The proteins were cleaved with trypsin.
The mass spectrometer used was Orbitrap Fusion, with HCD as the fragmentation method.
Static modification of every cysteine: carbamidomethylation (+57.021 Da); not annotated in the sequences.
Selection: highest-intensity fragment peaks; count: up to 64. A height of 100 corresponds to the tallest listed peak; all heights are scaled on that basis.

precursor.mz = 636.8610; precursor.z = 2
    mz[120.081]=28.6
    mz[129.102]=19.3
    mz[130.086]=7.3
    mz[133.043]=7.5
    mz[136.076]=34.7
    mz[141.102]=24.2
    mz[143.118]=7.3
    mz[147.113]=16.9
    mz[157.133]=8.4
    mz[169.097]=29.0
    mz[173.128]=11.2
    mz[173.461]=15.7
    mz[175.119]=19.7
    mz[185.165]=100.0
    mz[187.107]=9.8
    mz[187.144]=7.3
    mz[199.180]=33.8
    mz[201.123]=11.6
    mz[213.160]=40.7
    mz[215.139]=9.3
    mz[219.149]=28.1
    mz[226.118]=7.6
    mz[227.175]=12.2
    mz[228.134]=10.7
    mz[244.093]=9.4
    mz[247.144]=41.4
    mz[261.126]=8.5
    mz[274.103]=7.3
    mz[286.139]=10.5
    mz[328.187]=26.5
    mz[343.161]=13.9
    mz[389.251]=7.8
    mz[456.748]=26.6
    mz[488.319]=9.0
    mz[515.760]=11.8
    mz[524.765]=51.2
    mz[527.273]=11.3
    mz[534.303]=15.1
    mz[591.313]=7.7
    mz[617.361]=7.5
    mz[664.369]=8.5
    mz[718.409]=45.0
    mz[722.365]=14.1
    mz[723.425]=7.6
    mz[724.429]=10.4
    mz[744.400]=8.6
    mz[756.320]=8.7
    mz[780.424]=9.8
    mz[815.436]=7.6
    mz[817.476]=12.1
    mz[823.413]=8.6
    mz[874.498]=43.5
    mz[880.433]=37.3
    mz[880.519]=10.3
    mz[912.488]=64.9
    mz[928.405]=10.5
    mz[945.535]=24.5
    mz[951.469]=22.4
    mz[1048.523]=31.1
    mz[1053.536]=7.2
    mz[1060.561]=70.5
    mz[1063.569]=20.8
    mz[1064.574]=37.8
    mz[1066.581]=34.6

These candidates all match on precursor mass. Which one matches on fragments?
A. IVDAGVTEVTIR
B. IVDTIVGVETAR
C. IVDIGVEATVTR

Choice A (IVDAGVTEVTIR).

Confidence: 99%
Peak annotations:
185.165: a2
1060.561: y10
718.409: y6
874.498: y8
213.160: b2
328.187: b3
945.535: y9
175.119: y1
343.161: int. VDAG
817.476: y7
228.134: int. AGV
286.139: int. VDA
244.093: int. DAG
488.319: y4
389.251: y3
617.361: y5